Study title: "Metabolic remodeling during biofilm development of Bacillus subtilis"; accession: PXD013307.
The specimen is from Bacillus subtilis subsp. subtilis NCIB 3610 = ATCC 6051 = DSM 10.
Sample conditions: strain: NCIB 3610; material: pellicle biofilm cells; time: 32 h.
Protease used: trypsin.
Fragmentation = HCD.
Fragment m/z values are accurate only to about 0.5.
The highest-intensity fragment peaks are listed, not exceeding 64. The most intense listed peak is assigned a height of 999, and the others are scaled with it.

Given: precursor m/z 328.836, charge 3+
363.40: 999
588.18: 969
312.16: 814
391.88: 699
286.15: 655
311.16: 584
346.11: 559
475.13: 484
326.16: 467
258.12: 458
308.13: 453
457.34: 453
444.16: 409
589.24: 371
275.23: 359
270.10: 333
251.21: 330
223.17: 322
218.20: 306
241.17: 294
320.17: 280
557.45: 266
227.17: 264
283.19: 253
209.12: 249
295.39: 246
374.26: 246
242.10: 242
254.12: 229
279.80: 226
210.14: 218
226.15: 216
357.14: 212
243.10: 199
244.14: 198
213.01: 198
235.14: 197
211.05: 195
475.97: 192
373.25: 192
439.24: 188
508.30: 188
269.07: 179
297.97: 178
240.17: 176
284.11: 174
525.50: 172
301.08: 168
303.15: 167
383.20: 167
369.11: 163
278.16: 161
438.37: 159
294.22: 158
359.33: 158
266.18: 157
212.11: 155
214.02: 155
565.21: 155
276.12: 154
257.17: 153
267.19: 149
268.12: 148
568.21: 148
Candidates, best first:
1. AMGHIEAGAK [99%]
Mods: none; Elemental formula: C41H69N13O13S; Share of listed intensity explained: 30%; Backbone bonds with an ion: 8 of 9; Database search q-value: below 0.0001; Taxon: Bacillus subtilis; Precursor neutral mass: 983.486 Da; Order taken from the database: A9-K10
Identified fragments:
| m/z | ion |
|---|---|
| 218.20 | y2 +AK |
| 275.23 | y3 +G |
| 346.11 | y4 +A |
| 475.13 | y5 +E |
| 588.18 | y6 +I |
| 363.40 | y7++ +H |
| 391.88 | y8++ +G |
| 457.34 | y9++ +M |
| 320.17 | b6++ |
| 475.97 | y5 M+1 |
| 589.24 | y6 M+1 |